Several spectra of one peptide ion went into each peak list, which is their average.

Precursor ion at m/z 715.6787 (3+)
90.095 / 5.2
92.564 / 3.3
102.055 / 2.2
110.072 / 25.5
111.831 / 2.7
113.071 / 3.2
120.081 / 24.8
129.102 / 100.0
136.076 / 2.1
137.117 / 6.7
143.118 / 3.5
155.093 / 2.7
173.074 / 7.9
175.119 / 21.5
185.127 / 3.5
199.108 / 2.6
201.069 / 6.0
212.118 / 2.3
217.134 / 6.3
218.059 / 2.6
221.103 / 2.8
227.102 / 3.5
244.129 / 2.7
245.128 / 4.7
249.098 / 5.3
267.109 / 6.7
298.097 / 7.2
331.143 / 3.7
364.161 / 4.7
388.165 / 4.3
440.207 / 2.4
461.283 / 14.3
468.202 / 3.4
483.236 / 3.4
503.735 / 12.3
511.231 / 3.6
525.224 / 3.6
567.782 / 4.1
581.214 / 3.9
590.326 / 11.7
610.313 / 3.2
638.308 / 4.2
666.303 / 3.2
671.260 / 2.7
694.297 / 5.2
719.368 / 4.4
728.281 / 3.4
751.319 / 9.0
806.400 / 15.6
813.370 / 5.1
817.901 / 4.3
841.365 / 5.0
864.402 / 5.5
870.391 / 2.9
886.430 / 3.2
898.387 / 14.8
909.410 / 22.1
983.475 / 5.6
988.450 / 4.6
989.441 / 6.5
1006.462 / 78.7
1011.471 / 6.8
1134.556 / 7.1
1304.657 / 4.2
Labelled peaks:
| m/z | ion |
|---|---|
| 175.119 | y1+ |
| 461.283 | y4+ |
| 590.326 | y5+ |
| 719.368 | y6+ |
| 806.400 | y7+ |
| 909.410 | y8+ |
| 1006.462 | y9+ |
| 503.735 | y9++ |
| 1134.556 | y10+ |
| 567.782 | y10++ |
| 1304.657 | y12+ |
| 817.901 | y15++ |
| 886.430 | y16++ |
| 245.128 | b2+ |
| 511.231 | b4+ |
| 671.260 | b5+ |
| 728.281 | b6+ |
| 841.365 | b7+ |
| 898.387 | b8+ |
| 1011.471 | b9+ |
| 988.450 | y9-H2O+ |
| 989.441 | y9-NH3+ |
| 217.134 | a2+ |
| 483.236 | a4+ |
| 813.370 | a7+ |
| 870.391 | a8+ |
| 983.475 | a9+ |
| 173.074 | int(PC-CO) |
| 199.108 | int(PE-CO) |
| 201.069 | int(PC) |
| 218.059 | int(C(+57.02)G) |
| 227.102 | int(PE) |
| 249.098 | int(EH-H2O) |
| 267.109 | int(EH) |
| 298.097 | int(HC(+57.02)) |
| 331.143 | int(C(+57.02)GI) |
| 364.161 | int(PEH) |
| 388.165 | int(C(+57.02)GIG) |
| 468.202 | int(HC(+57.02)GI) |
| 581.214 | int(PEHC(+57.02)G) |
| 694.297 | int(PEHC(+57.02)GI) |
| 102.055 | imm E |
| 110.072 | imm H |
| 120.081 | imm F |
Peptide candidates: {"FPEHC(+57.02)GIGIKPCSEEGTKR": "99%"}
Theoretical neutral mass: 2144.0143 Da
Share of listed intensity explained: 70%
Bond coverage: 15 of 18
Order not shown by the fragments: F1-P2, G16-K18

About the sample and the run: Species: Escherichia coli. Precursors were fragmented using HCD.